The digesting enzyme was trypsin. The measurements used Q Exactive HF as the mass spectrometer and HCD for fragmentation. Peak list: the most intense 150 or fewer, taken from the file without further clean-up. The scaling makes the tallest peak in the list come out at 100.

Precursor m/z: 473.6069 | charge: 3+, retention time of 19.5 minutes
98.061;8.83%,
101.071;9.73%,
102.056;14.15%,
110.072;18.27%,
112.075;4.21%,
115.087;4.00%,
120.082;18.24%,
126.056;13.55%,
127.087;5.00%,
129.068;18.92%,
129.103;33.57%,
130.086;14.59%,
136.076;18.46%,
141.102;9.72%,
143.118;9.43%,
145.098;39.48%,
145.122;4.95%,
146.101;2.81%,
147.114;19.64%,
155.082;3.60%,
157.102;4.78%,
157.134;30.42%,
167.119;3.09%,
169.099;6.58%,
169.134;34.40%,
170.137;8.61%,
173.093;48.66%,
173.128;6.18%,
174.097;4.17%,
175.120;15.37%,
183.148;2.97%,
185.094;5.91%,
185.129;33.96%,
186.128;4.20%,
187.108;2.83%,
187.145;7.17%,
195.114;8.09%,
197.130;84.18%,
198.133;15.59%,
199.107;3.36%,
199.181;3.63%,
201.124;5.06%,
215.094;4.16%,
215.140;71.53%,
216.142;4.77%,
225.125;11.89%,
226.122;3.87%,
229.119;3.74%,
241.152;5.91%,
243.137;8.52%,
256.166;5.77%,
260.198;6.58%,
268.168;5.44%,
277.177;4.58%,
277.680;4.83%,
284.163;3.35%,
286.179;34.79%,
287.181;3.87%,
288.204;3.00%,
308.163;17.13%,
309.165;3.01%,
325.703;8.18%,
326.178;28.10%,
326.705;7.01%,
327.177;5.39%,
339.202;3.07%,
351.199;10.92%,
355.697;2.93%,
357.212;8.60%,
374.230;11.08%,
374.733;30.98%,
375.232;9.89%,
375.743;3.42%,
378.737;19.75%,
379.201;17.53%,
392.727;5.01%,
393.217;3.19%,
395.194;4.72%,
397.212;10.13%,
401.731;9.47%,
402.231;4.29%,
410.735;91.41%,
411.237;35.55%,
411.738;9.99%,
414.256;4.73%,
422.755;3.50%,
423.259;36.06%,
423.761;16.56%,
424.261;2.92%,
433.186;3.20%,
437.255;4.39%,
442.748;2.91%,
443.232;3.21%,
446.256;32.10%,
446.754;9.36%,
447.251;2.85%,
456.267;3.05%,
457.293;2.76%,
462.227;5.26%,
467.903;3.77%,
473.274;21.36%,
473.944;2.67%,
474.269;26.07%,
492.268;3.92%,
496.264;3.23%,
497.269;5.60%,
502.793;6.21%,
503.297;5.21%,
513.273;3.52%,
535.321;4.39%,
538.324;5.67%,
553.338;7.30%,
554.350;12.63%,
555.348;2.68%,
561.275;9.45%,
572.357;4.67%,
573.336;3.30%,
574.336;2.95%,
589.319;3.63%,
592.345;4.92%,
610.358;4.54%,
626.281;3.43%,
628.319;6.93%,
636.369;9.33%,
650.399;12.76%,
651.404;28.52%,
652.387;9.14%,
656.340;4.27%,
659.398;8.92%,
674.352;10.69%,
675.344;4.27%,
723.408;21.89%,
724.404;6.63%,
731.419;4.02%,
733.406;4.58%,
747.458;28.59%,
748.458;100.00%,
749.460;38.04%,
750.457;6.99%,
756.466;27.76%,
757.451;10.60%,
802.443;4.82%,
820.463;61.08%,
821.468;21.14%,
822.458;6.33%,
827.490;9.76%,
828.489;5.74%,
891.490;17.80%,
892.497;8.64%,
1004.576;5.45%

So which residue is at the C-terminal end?
K (lysine).

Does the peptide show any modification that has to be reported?
Yes. Mods: oxidation on M10.

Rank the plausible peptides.
EITALAPSTM(+15.99)KIK
P(correct): 0.99
Lower-ranked matches: -

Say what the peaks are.
y(1) +K 147.114
y(2) +I 260.198
y(4) +M(+15.99)K 535.321
y(4)^2+ 268.168
y(5) +T 636.369
y(6) +S 723.408
y(7) +P 820.463
y(7)^2+ 410.735
y(8) +A 891.490
y(8)^2+ 446.256
y(9) +L 1004.576
y(9)^2+ 502.793
y(10)^2+ +A 538.324
b(2) +EI 243.137
y(1)-H2O 129.103
y(1)-NH3 130.086
y(7)-CH4SO 756.466
y(7)-H2O 802.443
y(7)-CH4SO^2+ 378.737
y(7)-H2O^2+ 401.731
y(8)-CH4SO^2+ 414.256
y(8)-H2O^2+ 437.255
b(2)-H2O 225.125
b(3)-H2O 326.178
b(4)-H2O 397.212
a(1) 102.056
a(2) 215.140
internal-ALA 256.166
internal-ITA 286.179
internal-TALA 357.212
internal-PSTM(+15.99)K 561.275
internal-PSTM(+15.99)KI 674.352
a(2) isotope 216.142
internal-ITA isotope 287.181
y(7)-H2O^2+ isotope 402.231
y(7)^2+ isotope 411.237
y(7)^2+ 2nd isotope 411.738
y(8)^2+ isotope 446.754
y(8)^2+ 2nd isotope 447.251
y(9)^2+ isotope 503.297
y(7) isotope 821.468
y(8) isotope 892.497

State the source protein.
Actin, cytoplasmic 2 (ACTG1, P63261), residues 316 to 328; number of other genes with the same peptide: 5.

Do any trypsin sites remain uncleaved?
Cleavage was missed after K11, for a total of 1.

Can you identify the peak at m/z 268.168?
m/z 268.168 is assigned as y(4)^2+, that is, the last 4 residues (MKIK), charge 2+.

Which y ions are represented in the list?
y1, y2, y4, y5, y6, y7, y8, y9 and y10.